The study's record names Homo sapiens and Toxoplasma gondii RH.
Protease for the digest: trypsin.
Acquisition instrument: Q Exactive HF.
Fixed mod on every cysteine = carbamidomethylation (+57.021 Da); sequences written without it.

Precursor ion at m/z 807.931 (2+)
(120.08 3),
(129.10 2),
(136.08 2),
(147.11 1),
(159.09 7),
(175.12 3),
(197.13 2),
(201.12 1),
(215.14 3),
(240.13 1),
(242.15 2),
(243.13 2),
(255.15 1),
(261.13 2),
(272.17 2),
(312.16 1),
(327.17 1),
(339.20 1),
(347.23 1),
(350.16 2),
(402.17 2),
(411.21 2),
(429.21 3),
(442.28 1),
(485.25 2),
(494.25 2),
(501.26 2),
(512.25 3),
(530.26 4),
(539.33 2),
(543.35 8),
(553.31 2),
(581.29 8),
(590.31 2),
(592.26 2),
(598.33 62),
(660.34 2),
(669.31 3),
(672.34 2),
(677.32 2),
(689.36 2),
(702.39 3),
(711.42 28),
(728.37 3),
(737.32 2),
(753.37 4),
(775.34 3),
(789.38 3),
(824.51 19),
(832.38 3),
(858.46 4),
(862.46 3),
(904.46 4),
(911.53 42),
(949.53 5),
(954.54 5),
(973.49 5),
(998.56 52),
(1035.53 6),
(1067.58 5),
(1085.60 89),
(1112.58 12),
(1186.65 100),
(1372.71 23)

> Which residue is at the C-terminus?
That is arginine (R).

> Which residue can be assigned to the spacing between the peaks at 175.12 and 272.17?
Gap of 97.05 observed, consistent with residue mass 97.05 for proline (P).

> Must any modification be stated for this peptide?
The answer is no.

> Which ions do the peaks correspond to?
175.12	y(1) +R
272.17	y(2) +P
598.33	y(6)
711.42	y(7) +L
824.51	y(8) +L
911.53	y(9) +S
998.56	y(10) +S
1085.60	y(11) +S
1186.65	y(12) +T
1372.71	y(13) +W
243.13	b(2) +EL
429.21	b(3) +W
530.26	b(4) +T
904.46	b(8)
255.15	y(2)-NH3
1067.58	y(11)-H2O
411.21	b(3)-H2O
512.25	b(4)-H2O
215.14	a(2)
201.12	internal SL
327.17	internal PASA
159.09	immonium W

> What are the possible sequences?
ELWTSSSLLPASAPR, probability 99%

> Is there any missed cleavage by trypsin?
The peptide contains none.